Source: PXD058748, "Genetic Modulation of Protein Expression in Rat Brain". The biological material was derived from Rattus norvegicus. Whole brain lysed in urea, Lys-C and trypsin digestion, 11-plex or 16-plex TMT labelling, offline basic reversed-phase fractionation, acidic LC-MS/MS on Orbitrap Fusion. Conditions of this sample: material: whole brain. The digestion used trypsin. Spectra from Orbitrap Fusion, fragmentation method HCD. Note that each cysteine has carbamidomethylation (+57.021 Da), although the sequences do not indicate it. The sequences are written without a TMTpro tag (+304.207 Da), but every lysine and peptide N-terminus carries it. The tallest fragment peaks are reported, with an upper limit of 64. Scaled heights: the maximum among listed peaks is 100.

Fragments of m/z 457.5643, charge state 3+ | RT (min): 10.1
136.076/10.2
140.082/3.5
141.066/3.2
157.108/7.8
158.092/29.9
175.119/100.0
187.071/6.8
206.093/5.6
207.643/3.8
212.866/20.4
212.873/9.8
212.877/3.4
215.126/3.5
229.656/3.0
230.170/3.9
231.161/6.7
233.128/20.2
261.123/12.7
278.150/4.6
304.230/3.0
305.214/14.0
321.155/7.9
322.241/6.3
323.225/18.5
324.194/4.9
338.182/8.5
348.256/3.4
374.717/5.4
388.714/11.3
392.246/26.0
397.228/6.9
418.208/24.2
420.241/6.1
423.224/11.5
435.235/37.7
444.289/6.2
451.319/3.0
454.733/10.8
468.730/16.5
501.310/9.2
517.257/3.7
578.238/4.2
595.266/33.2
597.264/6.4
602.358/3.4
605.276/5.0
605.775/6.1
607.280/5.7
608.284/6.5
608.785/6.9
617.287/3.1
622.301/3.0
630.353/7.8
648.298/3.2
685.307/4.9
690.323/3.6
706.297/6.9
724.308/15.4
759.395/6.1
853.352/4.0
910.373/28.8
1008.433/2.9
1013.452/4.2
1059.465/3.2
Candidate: RGEECPYR (confidence 0.99)
Bond coverage: 7 of 7 | Organism: Rattus norvegicus | Observed mass: 1369.671 Da | Residues whose order the peaks leave open: none
Ion assignments:
y1	175.119
y3	435.235
y4	595.266
y1-NH3	158.092
y7	910.373
y3-NH3	418.208
internal PY-CO	233.128
b5^2	468.730
y5	724.308
cleaved tag	305.214
internal PY	261.123
b4^2	388.714
Y immonium	136.076
b2-NH3	501.310
y2	338.182
y2-NH3	321.155
y1-H2O	157.108
b3-NH3	630.353
y5-H2O	706.297
internal GE	187.071
b1^2	231.161
b4-NH3	759.395
b3^2	324.194
y4-NH3	578.238
y6	853.352
b6^2	517.257